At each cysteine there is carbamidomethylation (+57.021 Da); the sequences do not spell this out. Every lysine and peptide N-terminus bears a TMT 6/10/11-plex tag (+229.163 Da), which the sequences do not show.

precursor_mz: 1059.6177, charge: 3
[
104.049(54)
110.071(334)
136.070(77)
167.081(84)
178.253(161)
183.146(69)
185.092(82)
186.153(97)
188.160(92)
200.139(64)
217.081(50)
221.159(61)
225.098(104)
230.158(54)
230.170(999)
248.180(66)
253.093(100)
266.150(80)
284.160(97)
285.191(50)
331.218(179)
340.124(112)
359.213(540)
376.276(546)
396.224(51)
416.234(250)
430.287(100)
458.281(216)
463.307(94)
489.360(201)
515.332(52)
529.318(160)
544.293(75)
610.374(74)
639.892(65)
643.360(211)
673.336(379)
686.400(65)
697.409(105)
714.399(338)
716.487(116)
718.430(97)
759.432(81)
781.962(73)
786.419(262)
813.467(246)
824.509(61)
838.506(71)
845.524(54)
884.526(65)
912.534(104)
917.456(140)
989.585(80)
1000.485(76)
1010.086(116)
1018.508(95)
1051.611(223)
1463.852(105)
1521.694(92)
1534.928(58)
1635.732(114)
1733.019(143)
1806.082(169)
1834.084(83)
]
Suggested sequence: EVANAVVRPLGQVLGTPSVAGSENLLK
Match probability: 99%
Modified residues: only the fixed ones
Chemical formula: C135[13C]8H244N36[15N]2O42
Calculated mass: 3175.8334 Da
Error: -0.7 ppm
Matched intensity: 59%
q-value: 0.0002
Protein: Ral GTPase-activating protein subunit beta (RALGAPB, Q86X10)
Residues: 32-58
Neutral mass: 3175.831 Da
Residues the ladder does not order: R8-L10, G11-Q12, P17-A20, G21-S22, N24-L25
Interpreted peaks: 230.17 is whole tag, 376.28 is y1, 359.21 is b1, 714.40 is b5, 813.47 is b6, 1051.61 is b8-NH3, 458.28 is b2, 643.36 is b4, 489.36 is y2, 331.22 is a1, 1806.08 is a16, 529.32 is b3, 1733.02 is b15, 716.49 is y4, 1463.85 is b12, 912.53 is b7, 430.29 is a2, 284.16 is internal PSV, 167.08 is internal PS-H2O, 1834.08 is b16, 185.09 is internal PS, 989.59 is y7, 266.15 is internal PSV-H2O, 781.96 is b13++, 838.51 is b14++, 686.40 is a5, 639.89 is b10++, 845.52 is y5, 396.22 is internal PLGQ, 217.08 is internal SE

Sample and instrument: In terms of species, the sample is from Homo sapiens. Conditions of this sample: material: secretome (cell culture supernatant). Proteolysis: trypsin. The instrument in this experiment was Q Exactive.